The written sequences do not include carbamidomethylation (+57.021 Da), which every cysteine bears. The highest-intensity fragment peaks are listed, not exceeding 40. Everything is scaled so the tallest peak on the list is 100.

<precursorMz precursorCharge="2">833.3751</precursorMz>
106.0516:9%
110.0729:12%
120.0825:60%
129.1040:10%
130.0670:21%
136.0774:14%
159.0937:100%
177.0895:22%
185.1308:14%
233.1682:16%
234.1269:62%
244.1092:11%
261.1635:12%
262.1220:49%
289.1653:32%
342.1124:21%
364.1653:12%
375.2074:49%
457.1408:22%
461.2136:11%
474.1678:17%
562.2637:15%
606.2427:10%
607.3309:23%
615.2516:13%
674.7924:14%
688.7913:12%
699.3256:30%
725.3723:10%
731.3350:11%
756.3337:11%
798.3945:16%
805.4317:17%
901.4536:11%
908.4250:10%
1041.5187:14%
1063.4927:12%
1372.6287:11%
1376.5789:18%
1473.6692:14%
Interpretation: WGDDFGSPHETFIAS (very high, 99%)
Error: +15.0 ppm; Explained intensity: 39%; Peptide ends: one end was not made by the enzyme
Peak identities:
m/z 106.05: y1
m/z 110.07: imm. H
m/z 120.08: imm. F
m/z 159.09: imm. W
m/z 177.09: y2
m/z 244.11: b2
m/z 364.17: internal-PHE
m/z 474.17: b4
m/z 606.24: b11-H2O 2+
m/z 615.25: b11 2+
m/z 688.79: b12 2+
m/z 725.37: internal-PHETFI
m/z 731.34: y14-H2O 2+
m/z 901.45: y8
m/z 1376.58: b12

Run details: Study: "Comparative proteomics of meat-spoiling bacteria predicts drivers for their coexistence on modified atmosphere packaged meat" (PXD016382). Conditions of this sample: material: bacterial cells; medium: meat simulation medium; time: exponential growth phase. Proteolytic enzyme: trypsin. Precursors were fragmented using HCD; instrument: Q Exactive HF-X.